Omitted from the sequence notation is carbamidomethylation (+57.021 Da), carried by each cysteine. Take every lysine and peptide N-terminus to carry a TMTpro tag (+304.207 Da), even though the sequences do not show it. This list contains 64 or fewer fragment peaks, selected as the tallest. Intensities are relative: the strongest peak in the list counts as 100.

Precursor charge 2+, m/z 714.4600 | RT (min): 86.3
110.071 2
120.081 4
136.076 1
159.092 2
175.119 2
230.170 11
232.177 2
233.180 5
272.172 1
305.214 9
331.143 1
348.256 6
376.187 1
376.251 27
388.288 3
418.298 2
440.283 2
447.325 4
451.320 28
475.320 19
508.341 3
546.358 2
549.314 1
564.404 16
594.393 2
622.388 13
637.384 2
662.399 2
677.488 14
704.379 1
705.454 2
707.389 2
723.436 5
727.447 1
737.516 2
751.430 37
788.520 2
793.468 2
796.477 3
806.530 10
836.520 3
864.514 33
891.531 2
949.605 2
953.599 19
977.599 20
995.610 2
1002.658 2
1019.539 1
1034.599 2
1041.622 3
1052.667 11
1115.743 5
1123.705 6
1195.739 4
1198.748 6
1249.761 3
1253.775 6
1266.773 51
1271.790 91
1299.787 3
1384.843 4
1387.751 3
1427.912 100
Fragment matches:
| m/z | ion |
|---|---|
| 120.081 | imm(F) |
| 305.214 | intact tag |
| 348.256 | a1 |
| 376.187 | internal VFE |
| 376.251 | b1 |
| 447.325 | a2 |
| 451.320 | y1 |
| 475.320 | b2 |
| 564.404 | y2 |
| 594.393 | a3 |
| 622.388 | b3 |
| 677.488 | y3 |
| 705.454 | precursor-18^2+ |
| 723.436 | a4 |
| 751.430 | b4 |
| 788.520 | y4-18 |
| 806.530 | y4 |
| 836.520 | a5 |
| 864.514 | b5 |
| 949.605 | a6 |
| 953.599 | y5 |
| 977.599 | b6 |
| 1052.667 | y6 |
| 1427.912 | precursor |
Rank 1: AVFELLK (confident)
Monoisotopic mass: 1426.9045 Da; Backbone bonds with an ion: 6 of 6; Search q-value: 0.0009; From protein: Podocalyxin (Podxl, Q9WTQ2); Protein positions: 350-356; Taxon: Rattus norvegicus

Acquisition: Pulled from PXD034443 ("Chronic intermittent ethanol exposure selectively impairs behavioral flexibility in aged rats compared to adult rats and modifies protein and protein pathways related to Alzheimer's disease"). In terms of species, the sample is from Rattus norvegicus. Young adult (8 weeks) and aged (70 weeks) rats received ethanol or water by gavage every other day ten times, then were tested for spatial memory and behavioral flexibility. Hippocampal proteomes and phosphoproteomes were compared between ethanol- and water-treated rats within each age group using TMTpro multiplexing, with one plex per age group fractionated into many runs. The sample: material: hippocampus; time: young adult (8 weeks old at start); tmt mix: ethanol gavage and water gavage rats; fraction: 18. Proteins were subjected to digestion with trypsin. Measured on Q Exactive HF.